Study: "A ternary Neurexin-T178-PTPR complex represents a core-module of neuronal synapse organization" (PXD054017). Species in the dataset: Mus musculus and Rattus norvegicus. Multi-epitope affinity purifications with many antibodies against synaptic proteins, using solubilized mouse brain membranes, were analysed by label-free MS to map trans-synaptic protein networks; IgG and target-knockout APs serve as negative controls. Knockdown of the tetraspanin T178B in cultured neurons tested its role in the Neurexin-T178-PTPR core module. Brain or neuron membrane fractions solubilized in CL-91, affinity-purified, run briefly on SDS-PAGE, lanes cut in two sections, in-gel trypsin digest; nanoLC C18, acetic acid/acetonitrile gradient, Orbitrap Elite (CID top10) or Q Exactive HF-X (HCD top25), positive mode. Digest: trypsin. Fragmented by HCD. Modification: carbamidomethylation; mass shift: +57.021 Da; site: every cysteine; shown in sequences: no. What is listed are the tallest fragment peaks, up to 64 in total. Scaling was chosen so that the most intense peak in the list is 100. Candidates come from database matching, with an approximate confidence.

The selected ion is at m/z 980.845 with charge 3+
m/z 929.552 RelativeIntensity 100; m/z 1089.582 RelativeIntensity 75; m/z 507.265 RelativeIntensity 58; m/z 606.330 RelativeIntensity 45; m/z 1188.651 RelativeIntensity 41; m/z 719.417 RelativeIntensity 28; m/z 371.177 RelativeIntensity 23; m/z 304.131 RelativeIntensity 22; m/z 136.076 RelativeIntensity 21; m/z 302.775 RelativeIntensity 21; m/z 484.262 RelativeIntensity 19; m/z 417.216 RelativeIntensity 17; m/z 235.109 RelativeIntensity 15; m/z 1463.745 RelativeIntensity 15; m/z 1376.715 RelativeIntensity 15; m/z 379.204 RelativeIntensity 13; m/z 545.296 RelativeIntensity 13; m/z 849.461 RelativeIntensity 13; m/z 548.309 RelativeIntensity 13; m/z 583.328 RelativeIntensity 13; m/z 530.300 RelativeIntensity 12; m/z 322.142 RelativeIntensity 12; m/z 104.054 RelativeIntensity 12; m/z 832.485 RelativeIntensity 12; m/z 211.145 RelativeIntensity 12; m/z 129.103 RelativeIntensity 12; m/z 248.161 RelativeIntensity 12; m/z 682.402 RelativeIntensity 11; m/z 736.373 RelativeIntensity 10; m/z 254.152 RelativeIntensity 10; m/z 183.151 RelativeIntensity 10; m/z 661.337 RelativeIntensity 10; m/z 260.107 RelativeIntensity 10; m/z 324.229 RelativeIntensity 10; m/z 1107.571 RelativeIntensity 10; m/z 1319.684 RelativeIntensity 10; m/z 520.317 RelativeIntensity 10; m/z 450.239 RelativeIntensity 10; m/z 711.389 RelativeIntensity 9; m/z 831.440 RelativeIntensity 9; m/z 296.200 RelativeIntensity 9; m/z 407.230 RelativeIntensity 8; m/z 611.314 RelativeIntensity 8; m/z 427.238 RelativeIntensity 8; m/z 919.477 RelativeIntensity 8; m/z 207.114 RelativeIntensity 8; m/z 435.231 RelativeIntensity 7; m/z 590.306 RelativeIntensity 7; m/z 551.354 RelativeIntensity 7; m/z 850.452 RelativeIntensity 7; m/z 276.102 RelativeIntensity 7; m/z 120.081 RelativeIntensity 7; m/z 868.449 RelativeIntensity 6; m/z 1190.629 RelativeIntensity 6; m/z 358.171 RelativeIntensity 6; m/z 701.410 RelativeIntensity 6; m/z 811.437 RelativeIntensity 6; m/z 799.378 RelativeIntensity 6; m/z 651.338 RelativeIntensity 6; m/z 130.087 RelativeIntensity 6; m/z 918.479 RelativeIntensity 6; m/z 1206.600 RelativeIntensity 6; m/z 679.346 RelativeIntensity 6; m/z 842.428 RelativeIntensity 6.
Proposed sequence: YASILMGISNGVGTLSGMVCPIIVGAMTK (prob. 0.95); or YASILMGISNGVGTLSGMVCPLIVGAMTK (prob. 0.05)
Share of listed intensity explained: 84%
Bond coverage: 21 of 28
Neutral mass: 2939.513 Da
Assigned peaks (first sequence): imm M at 104.054; y1-H2O at 129.103; y1-NH3 at 130.087; imm Y at 136.076; PI-CO internal at 183.151; a2 at 207.114; PI internal at 211.145; b2 at 235.109; y2 at 248.161; VC internal at 260.107; SGM internal at 276.102; b3-H2O at 304.131; b3 at 322.142; PII internal at 324.229; SNGV internal at 358.171; CPI internal at 371.177; y3 at 379.204; a4 at 407.230; b4-H2O at 417.216; b4 at 435.231; y4 at 450.239; CPII internal at 484.262; y5 at 507.265; a5 at 520.317; b5-H2O at 530.300; y10^2+ at 545.296; b5 at 548.309; PIIVGA internal at 551.354; y6 at 606.330; y12-H2O^2+ at 651.338; b6-H2O at 661.337; b6 at 679.346; y7-H2O at 701.410; y7 at 719.417; b7 at 736.373; b8-H2O at 831.440; y8 at 832.485; b8 at 849.461; b9-H2O at 918.479; y9 at 929.552; y10 at 1089.582; b11 at 1107.571; y11 at 1188.651; y12 at 1319.684; y13 at 1376.715; y14 at 1463.745